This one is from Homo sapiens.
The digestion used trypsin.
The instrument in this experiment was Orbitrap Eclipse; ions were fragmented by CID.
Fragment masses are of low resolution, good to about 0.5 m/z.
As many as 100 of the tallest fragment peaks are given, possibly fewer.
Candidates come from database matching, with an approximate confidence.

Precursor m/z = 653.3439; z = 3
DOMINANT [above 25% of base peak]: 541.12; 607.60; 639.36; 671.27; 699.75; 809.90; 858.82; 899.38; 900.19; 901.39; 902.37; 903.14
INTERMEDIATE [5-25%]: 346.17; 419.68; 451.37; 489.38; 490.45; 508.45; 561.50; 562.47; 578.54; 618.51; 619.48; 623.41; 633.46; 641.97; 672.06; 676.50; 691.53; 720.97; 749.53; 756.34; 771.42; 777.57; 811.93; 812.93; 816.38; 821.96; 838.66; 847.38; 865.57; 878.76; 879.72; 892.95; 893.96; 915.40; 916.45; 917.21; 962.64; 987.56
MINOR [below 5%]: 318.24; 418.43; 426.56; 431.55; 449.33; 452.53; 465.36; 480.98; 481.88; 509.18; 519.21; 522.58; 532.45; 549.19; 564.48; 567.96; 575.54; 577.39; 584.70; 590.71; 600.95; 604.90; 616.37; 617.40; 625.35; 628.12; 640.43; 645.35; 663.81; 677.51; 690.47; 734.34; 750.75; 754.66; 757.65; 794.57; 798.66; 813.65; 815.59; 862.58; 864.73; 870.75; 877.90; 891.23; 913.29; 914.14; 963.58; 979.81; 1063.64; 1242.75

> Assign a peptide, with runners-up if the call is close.
(+304.21)-LAEMETFRDILC(+57.02)R - 99%

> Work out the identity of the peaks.
418.43 -> b1, 489.38 -> b2, 541.12 -> y8^2+, 561.50 -> y4, 562.47 -> y4 M+1, 618.51 -> b3, 619.48 -> b3 M+1, 641.97 -> b8^2+, 671.27 -> y10^2+, 676.50 -> y5, 677.51 -> y5 M+1, 699.75 -> b9^2+, 749.53 -> b4, 756.34 -> b10^2+, 812.93 -> b11^2+, 878.76 -> b5, 879.72 -> b5 M+1, 892.95 -> b12^2+